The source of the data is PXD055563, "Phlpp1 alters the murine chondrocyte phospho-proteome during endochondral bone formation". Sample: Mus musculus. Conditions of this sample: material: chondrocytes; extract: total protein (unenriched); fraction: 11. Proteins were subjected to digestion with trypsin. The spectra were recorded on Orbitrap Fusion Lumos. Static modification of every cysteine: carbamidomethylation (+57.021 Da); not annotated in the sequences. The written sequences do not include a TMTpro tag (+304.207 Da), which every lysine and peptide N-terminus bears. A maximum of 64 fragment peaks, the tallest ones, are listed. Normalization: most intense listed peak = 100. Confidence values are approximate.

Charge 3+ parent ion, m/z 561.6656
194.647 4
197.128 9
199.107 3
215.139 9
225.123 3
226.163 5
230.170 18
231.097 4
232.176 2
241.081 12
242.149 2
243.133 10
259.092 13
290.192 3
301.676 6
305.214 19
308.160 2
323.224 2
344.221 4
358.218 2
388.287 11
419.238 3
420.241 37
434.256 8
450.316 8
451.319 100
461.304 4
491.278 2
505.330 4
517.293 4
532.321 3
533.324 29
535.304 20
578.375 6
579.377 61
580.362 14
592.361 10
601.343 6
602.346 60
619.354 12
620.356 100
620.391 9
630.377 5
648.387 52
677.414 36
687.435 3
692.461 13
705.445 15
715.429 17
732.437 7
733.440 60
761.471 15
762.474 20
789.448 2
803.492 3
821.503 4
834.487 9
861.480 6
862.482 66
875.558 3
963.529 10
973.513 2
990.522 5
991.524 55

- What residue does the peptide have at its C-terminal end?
  K, lysine.

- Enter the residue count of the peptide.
  Its length is 9 residues.

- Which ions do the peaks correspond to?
  451.319 = y1, 226.163 = y1++, 579.377 = y2, 290.192 = y2++, 692.461 = y3, 821.503 = y4, 532.321 = y6++, 420.241 = b1, 533.324 = b2, 620.356 = b3, 733.440 = b4, 862.482 = b5, 991.524 = b6, 803.492 = y4-H2O, 602.346 = b3-H2O, 715.429 = b4-H2O, 973.513 = b6-H2O, 505.330 = a2, 592.361 = a3, 705.445 = a4, 834.487 = a5, 963.529 = a6, 215.139 = internal-LE-CO, 225.123 = internal-LE-H2O, 231.097 = internal-EE-CO, 241.081 = internal-EE-H2O, 242.149 = internal-IQ, 243.133 = internal-LE, 259.092 = internal-EE, 305.214 = tag ion

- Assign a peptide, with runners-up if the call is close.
  DLSLEEIQK
Confidence: 99%
Next best: nothing close